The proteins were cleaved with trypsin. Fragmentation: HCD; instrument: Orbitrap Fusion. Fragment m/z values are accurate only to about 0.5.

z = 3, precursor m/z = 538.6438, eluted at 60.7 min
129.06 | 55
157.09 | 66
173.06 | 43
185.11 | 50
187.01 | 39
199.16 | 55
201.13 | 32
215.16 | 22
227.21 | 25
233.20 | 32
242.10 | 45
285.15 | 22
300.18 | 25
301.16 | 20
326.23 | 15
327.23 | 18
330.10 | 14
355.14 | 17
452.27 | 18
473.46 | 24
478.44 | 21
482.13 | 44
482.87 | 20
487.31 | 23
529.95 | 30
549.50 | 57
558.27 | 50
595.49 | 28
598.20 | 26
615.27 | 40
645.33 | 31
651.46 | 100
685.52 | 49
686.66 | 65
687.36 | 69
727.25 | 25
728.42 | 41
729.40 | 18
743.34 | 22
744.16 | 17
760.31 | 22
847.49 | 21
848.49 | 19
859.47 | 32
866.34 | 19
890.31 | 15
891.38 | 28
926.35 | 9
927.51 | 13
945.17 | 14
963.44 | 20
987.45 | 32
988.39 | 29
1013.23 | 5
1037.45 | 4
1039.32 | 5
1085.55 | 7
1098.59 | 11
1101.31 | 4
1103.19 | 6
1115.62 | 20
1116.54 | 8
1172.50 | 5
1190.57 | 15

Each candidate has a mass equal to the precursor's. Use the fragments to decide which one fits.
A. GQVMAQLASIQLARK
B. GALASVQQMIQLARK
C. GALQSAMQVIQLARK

B, which is GALASVQQMIQLARK.

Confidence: 99%
Fragment annotation:
* 129.06 = b_2
* 242.10 = b_3
* 285.15 = y_2-H2O or a_4
* 330.10 = y_8 3+
* 487.31 = y_4
* 558.27 = y_9 2+
* 615.27 = y_5
* 651.46 = y_11 2+
* 687.36 = y_12 2+
* 728.42 = y_6
* 729.40 = y_6 iso1
* 743.34 = y_13 2+
* 859.47 = y_7
* 987.45 = y_8
* 1098.59 = y_9-NH3
* 1115.62 = y_9
* 1116.54 = y_9 iso1